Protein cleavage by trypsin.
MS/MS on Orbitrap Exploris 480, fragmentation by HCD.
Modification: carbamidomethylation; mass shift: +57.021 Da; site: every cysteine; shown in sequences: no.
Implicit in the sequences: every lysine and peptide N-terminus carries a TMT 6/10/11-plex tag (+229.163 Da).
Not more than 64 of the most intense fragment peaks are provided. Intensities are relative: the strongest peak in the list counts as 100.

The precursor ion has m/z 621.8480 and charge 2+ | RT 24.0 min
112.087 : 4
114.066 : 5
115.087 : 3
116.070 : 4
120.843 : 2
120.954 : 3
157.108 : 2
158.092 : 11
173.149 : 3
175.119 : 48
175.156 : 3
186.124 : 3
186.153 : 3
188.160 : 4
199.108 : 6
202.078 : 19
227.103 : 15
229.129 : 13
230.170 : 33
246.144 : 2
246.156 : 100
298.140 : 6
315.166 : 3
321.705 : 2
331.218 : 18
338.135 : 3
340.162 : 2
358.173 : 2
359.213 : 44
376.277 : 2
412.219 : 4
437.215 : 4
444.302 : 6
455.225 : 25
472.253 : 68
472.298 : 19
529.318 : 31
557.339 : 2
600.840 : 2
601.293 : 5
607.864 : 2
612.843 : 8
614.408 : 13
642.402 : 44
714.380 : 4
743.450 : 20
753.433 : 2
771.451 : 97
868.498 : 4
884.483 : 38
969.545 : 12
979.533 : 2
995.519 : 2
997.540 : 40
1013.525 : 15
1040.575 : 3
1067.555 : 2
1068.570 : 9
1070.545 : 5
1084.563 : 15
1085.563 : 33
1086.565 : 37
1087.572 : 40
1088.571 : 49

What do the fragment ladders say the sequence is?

The precursor appears at m/z 621.8480 with charge 2+; its neutral mass is 1241.681 Da.

y ladder (C-terminus first), start = water + proton (19.018):
y1 175.119: +156.101 = R
y2 246.156: +71.037 = A
y4 472.253: +226.097 = a gap consistent with E + P
y5 601.293: +129.040 = E
y6 714.380: +113.087 = L/I
y8 884.483: +170.103 = a gap consistent with A + V, or G + L/I
What remains between the final y ion and the whole peptide (MH+)? 358.21 = E with the terminal +229.16

With a proton (1.007) as the starting point, the b ladder from the N-terminus reads:
b1 359.213: +358.206 = E with the terminal +229.16
b2 472.298: +113.085 = L/I
b3 529.318: +57.020 = G
b4 642.402: +113.084 = L/I
b5 771.451: +129.049 = E
b6 868.498: +97.047 = P
b7 997.540: +129.042 = E
b8 1068.570: +71.030 = A
How far from the last b ion to MH+ minus water? 156.11 = R

The matched sequence, ELGLEPEAR, has a theoretical mass of 1241.682 Da. The mass differences alone cannot distinguish L from I.

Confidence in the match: 99%
What each peak is:
246.156  y2
771.451  b5
472.253  y4
175.119  y1
359.213  b1
642.402  b4
997.540  b7
884.483  y8
230.170  whole tag
529.318  b3
455.225  y4-NH3
743.450  a5
472.298  b2
331.218  a1
227.103  EP internal
614.408  a4
229.129  y2-NH3
969.545  a7
158.092  y1-NH3
1068.570  b8
612.843  p-H2O++
444.302  a2
199.108  EP-CO internal
298.140  PEA internal
601.293  y5
112.087  immonium R-NH3
714.380  y6
868.498  b6
157.108  y1-H2O
979.533  b7-H2O
753.433  b5-H2O
358.173  y3-NH3